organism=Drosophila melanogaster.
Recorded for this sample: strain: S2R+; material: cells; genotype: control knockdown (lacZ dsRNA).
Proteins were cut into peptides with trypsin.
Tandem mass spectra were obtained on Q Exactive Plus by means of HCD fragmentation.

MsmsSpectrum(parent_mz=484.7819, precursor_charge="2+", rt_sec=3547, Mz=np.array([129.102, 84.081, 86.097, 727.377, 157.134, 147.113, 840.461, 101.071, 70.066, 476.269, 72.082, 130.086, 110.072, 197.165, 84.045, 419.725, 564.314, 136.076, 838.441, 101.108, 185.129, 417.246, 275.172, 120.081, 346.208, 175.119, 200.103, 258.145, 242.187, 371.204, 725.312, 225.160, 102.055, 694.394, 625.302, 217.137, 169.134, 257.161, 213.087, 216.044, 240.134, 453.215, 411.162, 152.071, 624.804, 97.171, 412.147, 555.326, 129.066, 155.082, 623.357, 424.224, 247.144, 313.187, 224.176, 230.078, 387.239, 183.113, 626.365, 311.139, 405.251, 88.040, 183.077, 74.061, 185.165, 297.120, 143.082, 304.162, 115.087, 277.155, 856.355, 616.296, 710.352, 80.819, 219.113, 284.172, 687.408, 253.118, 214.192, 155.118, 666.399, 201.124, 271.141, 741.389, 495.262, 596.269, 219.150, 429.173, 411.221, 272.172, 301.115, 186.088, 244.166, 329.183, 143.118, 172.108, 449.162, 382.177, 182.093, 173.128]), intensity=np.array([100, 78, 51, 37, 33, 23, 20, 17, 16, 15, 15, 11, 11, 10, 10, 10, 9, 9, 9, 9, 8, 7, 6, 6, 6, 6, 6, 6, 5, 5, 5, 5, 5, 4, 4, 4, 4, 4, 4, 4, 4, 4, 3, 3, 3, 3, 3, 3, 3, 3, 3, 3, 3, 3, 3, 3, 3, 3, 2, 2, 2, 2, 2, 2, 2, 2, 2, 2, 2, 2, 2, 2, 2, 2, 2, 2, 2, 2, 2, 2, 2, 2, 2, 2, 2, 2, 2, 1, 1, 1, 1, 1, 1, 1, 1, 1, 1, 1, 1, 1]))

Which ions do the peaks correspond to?
* 147.113 = y1
* 275.172 = y2
* 346.208 = y3
* 417.246 = y4
* 564.314 = y5
* 727.377 = y6
* 840.461 = y7
* 242.187 = b2
* 405.251 = b3
* 623.357 = b5
* 694.394 = b6
* 129.102 = y1-H2O
* 130.086 = y1-NH3
* 257.161 = y2-H2O
* 258.145 = y2-NH3
* 329.183 = y3-NH3
* 710.352 = y6-NH3
* 224.176 = b2-H2O
* 225.160 = b2-NH3
* 387.239 = b3-H2O
* 101.108 = a1
* 214.192 = a2
* 666.399 = a6
* 476.269 = precursor-NH3++
* 271.141 = internal AAQ
* 382.177 = internal YFA
* 424.224 = internal LYF
* 453.215 = internal YFAA
* 495.262 = internal LYFA
* 84.045 = immonium Q-NH3
* 84.081 = immonium K-NH3
* 86.097 = immonium L/I
* 101.071 = immonium Q
* 120.081 = immonium F
* 136.076 = immonium Y

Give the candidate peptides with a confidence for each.
KLYFAAQK
Reliability: 99%
Likely interfering peptide: AIQANDPDAAISHK (3+), giving b2 185.129, y2 284.172, b3 313.187, y3 371.204, y5 555.326, y6 626.365, y7 741.389, y8 838.441